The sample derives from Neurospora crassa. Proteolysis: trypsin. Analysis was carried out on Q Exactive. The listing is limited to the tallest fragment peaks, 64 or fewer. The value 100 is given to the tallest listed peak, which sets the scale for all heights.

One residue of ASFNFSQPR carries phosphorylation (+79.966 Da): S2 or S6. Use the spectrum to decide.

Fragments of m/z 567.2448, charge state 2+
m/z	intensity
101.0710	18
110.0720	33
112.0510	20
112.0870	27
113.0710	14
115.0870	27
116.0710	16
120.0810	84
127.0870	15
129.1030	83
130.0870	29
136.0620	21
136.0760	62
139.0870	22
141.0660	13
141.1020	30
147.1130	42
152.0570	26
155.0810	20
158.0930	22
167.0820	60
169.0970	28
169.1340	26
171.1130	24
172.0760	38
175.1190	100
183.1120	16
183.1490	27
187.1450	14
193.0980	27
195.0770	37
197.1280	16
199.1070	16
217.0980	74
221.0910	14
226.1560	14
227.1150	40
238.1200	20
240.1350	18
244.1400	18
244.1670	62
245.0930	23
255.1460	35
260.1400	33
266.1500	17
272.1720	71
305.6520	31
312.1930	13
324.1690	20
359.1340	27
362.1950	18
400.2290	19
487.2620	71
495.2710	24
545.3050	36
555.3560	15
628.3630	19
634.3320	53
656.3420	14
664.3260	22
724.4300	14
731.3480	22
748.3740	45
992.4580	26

S2 bears the modification, and the peptide is AS[+79.9663]FNFSQPR. Ion evidence (y4+ at 487.2620, y5+ at 634.3320 and y6+ at 748.3740) fits S2, not S6.

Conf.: 99%
Peak identities:
  101.0710 Imm-Q
  112.0870 Imm-R-NH3
  120.0810 Imm-F
  141.0660 b2-H3PO4+
  158.0930 y1-NH3+
  175.1190 y1+
  255.1460 y2-NH3+
  272.1720 y2+
  400.2290 y3+
  487.2620 y4+
  634.3320 y5+
  731.3480 y6-NH3+
  748.3740 y6+